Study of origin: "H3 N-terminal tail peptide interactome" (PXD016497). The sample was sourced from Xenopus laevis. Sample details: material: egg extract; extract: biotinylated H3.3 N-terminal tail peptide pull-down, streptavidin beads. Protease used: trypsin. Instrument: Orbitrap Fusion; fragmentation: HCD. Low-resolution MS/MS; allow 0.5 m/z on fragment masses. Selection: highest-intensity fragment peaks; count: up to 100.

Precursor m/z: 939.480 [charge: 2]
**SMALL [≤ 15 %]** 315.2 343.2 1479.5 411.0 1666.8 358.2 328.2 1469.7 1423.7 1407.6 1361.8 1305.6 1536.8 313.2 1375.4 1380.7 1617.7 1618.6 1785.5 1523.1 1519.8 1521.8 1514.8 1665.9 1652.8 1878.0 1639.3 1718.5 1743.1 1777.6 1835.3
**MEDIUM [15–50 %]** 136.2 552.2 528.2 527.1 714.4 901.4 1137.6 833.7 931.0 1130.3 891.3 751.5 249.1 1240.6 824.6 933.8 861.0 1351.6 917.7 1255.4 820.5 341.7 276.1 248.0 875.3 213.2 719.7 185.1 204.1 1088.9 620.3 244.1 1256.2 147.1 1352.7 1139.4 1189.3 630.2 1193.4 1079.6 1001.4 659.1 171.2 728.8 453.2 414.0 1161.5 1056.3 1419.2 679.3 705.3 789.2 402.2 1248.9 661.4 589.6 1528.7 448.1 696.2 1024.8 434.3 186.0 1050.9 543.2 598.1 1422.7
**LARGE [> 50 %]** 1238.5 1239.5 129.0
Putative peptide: IVENAITEECDKVSSIK
Reliability: 0.99
Mods: none | Chemical formula: C79H136N20O30S | Calculated mass: 1876.9452 Da | Bonds covered: 9 of 16 | Species: Xenopus laevis | Neutral mass: 1876.945 Da | Residues whose order the peaks leave open: I1-V2, E8-D11, K12-V13, S14-I16
Marked peaks: y1-H2O+ 129.0; y1+ 147.1; a2+ 185.1; b2+ 213.2; y4+ 434.3; b5+ 527.1; y6+ 661.4; y15++ 833.7; y10+ 1137.6; y11+ 1238.5; y11+ M+1 1239.5; y12+ 1351.6; y12+ M+1 1352.7; y13+ 1422.7; y13+ M+1 1423.7; b14-NH3+ 1514.8; y14-NH3+ 1519.8; y14+ 1536.8; y15+ 1665.9